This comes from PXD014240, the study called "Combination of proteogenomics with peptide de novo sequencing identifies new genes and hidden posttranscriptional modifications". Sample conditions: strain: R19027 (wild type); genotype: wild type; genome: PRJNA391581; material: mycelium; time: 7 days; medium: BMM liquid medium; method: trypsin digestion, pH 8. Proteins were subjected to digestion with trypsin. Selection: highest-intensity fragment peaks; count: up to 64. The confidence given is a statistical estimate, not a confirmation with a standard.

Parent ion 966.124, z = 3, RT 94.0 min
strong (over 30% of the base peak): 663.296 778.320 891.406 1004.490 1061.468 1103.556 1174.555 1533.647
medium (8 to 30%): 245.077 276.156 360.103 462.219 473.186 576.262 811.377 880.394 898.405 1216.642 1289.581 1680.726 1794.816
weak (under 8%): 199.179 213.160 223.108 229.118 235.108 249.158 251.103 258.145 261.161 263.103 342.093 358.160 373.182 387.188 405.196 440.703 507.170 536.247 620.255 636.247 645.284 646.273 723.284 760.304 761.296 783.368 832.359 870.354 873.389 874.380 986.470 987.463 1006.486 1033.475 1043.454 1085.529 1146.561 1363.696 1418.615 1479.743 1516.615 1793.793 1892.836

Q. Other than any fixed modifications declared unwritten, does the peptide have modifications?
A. Negative.

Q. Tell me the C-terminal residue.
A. Lysine, K.

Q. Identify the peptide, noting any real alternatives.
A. RTDYQFSYIDEDFLVLIDSNGEEK (99%)

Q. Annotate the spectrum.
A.
213.16  internal-LV
223.11  internal-SY-CO
229.12  internal-ID
235.11  internal-FS
245.08  internal-DE
251.10  internal-SY
258.15  y2-H2O
261.16  internal-FL
263.10  internal-DF
276.16  y2
342.09  internal-DED-H2O
358.16  internal-IDE
360.10  internal-DED
373.18  b3
387.19  y3-H2O
405.20  y3
440.70  b7-H2O^2
462.22  y4
473.19  internal-IDED
507.17  internal-DEDF
536.25  b4
576.26  y5
646.27  y6-NH3
663.30  y6
760.30  y7-H2O
761.30  y7-NH3
778.32  y7
811.38  b6
832.36  b13-NH3^2
873.39  y8-H2O
874.38  y8-NH3
880.39  b7-H2O
891.41  y8
898.41  b7
986.47  y9-H2O
987.46  y9-NH3
1004.49  y9
1033.48  a8
1043.45  b8-H2O
1061.47  b8
1103.56  y10
1146.56  a9
1174.56  b9
1216.64  y11
1289.58  b10
1363.70  y12
1418.62  b11
1516.62  b12-NH3
1533.65  b12
1680.73  b13
1793.79  b14

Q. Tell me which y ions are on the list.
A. y2, y3, y4, y5, y6, y7, y8, y9, y10, y11 and y12.